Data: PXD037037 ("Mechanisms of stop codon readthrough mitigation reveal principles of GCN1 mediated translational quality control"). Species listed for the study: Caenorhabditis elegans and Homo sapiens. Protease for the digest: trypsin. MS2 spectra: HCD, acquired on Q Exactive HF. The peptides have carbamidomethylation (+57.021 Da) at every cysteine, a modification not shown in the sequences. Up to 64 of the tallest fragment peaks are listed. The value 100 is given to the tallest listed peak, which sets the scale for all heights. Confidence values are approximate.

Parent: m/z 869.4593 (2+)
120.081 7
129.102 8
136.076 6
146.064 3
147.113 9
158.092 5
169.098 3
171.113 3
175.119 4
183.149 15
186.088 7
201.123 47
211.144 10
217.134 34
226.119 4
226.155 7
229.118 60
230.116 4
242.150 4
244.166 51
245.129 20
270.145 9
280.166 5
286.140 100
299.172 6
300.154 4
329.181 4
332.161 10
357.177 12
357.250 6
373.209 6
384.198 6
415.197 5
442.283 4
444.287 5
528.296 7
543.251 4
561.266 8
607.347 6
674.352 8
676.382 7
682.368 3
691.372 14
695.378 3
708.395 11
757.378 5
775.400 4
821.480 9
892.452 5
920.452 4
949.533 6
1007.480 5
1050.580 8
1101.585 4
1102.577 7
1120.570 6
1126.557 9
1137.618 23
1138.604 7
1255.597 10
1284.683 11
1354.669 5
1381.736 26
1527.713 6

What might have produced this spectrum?
DLGAPFSTQLTYSLPK (99%)

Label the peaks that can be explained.
147.113 = y1, 244.166 = y2, 357.250 = y3, 444.287 = y4, 607.347 = y5, 708.395 = y6, 821.480 = y7, 949.533 = y8, 1050.580 = y9, 1137.618 = y10, 1284.683 = y11, 1381.736 = y12, 691.372 = y12++, 229.118 = b2, 286.140 = b3, 357.177 = b4, 129.102 = y1-H2O, 226.155 = y2-H2O, 682.368 = y12-H2O++, 201.123 = a2, 329.181 = a4, 169.098 = int. AP, 171.113 = int. LG, 183.149 = int. LP-CO, 211.144 = int. LP, 217.134 = int. PF-CO, 226.119 = int. GAP, 230.116 = int. TQ, 242.150 = int. QL, 245.129 = int. PF, 332.161 = int. PFS, 561.266 = int. PFSTQ, 674.352 = int. PFSTQL, 120.081 = F immonium, 136.076 = Y immonium

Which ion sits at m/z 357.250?
The peak at m/z 357.250 comes from y3, that is, the last 3 residues (LPK), charge 1+.

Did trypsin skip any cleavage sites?
Zero missed sites.

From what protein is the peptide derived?
Fibrinogen C-terminal domain-containing protein (C49C8.5, Q18705, Caenorhabditis elegans), residues 331 to 346.

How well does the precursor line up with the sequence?
The theoretical m/z is 869.4565, which gives an error of +3.2 ppm.